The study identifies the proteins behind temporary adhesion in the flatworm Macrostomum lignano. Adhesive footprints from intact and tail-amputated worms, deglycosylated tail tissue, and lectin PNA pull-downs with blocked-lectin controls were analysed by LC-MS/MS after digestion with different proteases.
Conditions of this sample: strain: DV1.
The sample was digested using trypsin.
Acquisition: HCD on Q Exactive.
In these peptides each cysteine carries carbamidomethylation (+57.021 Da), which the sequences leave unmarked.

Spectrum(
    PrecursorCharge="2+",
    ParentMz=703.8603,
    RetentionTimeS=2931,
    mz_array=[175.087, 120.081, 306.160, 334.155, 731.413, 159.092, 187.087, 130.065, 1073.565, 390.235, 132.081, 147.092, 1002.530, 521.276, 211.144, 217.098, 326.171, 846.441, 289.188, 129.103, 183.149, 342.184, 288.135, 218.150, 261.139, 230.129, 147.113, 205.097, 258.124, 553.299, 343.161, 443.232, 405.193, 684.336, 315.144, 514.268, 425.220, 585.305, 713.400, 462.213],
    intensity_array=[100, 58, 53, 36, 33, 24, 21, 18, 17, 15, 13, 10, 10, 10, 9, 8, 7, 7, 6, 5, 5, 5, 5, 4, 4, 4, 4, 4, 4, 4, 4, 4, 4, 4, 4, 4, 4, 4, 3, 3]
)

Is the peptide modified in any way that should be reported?
None.

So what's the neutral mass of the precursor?
The neutral mass is 1405.706 Da, from (m/z − 1.00728) × 2.

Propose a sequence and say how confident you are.
FWAGVDPLMTAAK
Probability: 0.99

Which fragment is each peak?
- immonium F, 120.081
- y1-H2O, 129.103
- y1, 147.113
- immonium W, 159.092
- int. PL-CO, 183.149
- int. PL, 211.144
- y2, 218.150
- int. WA-CO, 230.129
- int. WA, 258.124
- y3, 289.188
- a2, 306.160
- int. WAG, 315.144
- int. DPL, 326.171
- b2, 334.155
- int. PLM, 342.184
- int. AGVD, 343.161
- y4, 390.235
- b3, 405.193
- int. PLMT, 443.232
- b4, 462.213
- int. PLMTA, 514.268
- y5, 521.276
- int. PLMTAA, 585.305
- y7-H2O, 713.400
- y7, 731.413
- y8, 846.441
- y10, 1002.530
- y11, 1073.565

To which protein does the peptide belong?
VWFD domain-containing protein (A0A1I8H5S9), residues 1771 to 1783; the same sequence is also encoded elsewhere (other genes: 3).